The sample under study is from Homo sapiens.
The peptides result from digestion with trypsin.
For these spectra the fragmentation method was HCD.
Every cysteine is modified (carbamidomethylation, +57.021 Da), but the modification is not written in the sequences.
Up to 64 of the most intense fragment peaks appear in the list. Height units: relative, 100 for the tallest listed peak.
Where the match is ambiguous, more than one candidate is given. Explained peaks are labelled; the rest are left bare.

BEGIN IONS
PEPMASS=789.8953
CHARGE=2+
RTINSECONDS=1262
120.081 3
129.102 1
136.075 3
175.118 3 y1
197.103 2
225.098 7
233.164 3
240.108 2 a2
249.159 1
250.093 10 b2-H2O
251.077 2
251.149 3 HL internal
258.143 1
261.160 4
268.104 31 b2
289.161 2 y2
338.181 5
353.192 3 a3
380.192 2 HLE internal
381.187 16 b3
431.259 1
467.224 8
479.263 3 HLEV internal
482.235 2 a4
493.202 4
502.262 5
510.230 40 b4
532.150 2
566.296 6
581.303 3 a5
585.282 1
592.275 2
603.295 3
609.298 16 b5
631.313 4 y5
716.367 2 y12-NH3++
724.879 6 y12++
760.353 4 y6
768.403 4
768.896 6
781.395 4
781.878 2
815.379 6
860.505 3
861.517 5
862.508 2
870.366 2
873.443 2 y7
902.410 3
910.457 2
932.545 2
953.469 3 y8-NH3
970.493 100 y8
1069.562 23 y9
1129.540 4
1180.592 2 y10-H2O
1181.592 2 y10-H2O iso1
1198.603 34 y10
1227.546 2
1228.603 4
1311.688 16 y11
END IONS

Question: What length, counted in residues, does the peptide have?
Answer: 13 residues.

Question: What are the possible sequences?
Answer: [+43.0058]-SHLEVPLEENVNR (confidence 0.99)

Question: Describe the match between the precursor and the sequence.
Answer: Expected m/z 789.8972; deviation -2.4 ppm.

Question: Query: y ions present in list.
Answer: y1, y2, y5, y6, y7, y8, y9, y10, y11 and y12.